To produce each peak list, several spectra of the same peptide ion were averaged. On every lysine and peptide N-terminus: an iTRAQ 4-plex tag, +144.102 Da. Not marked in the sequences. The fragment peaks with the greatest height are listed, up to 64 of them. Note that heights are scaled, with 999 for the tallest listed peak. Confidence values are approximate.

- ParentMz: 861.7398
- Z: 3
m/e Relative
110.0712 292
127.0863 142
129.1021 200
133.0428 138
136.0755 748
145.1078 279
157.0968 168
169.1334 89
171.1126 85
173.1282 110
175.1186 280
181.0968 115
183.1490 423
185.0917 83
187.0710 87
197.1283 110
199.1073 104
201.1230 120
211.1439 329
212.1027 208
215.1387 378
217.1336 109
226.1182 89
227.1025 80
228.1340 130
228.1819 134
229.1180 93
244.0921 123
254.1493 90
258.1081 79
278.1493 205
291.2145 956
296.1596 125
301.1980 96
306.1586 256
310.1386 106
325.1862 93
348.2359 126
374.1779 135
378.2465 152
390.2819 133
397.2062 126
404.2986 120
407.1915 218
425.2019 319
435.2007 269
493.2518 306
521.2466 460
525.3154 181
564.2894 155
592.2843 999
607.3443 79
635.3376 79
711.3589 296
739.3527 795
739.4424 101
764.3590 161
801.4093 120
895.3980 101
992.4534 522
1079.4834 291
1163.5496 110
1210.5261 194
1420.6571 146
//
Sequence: DGGFAFPPTEPLMSPMTLDEMR (confident, 99%)
Calculated mass: 2582.1977 Da | Stretches of unproven order: D1-G3, P7-E10, P11-L12, T17-D19
Matched peaks: y1 175.1186, y2 306.1586, y3 435.2007, y6 764.3590, y7 895.3980, y8 992.4534, y9 1079.4834, y10 1210.5261, y12 1420.6571, b3 374.1779, b4 521.2466, b5 592.2843, b6 739.3527, b10 1163.5496, a4 493.2518, a5 564.2894, a6 711.3589, internal PPT-H2O 278.1493, internal PPT 296.1596, internal PPTE 425.2019, internal PPTEPL 635.3376, intact tag 145.1078

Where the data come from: This one is from Plasmodium falciparum. Fragmentation method: HCD.